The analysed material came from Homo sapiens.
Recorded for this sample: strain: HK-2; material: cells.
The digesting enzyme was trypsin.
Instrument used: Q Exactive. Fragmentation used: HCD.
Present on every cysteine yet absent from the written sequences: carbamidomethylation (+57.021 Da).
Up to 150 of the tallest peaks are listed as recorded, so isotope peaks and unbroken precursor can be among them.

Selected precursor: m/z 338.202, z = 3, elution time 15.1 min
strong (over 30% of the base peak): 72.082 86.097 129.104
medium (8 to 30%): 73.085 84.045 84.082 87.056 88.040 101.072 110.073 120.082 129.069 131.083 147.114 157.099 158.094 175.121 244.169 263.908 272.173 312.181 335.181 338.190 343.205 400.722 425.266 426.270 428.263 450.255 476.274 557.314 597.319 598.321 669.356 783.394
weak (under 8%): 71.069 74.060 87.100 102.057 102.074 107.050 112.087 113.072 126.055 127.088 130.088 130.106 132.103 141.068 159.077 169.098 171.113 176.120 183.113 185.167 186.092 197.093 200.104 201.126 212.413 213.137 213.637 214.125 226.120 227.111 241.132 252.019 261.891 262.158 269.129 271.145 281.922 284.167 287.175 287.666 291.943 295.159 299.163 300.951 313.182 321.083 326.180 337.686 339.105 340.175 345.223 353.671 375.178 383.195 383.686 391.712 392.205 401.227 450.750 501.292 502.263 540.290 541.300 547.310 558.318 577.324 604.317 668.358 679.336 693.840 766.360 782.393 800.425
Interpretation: IVDKEGVPR, secure, 99%
Bonds covered: 7 of 8
Peptide ends: one end was not made by the enzyme
Order not fixed by the main ion series: G6-V7
Fragment matches: immonium V 72.082 | immonium V 13C 73.085 | immonium E-H2O 84.045 | immonium K-NH3 84.082 | immonium L/I 86.097 | immonium L/I 13C 87.100 | immonium D 88.040 | immonium E 102.057 | immonium R-NH3 112.087 | y1-NH3 158.094 | y1 175.121 | a2 185.167 | y2 272.173 | b5-H2O 2+ 284.167 | y6 2+ 343.205 | internal EGVP 383.195 | y7-H2O 2+ 391.712 | y7-NH3 2+ 392.205 | y7 2+ 400.722 | y7 2+ 13C 401.227 | y4 428.263 | y8 2+ 450.255 | y5-NH3 540.290 | y5 557.314 | y5 13C 558.318 | y7-NH3 783.394 | y7 800.425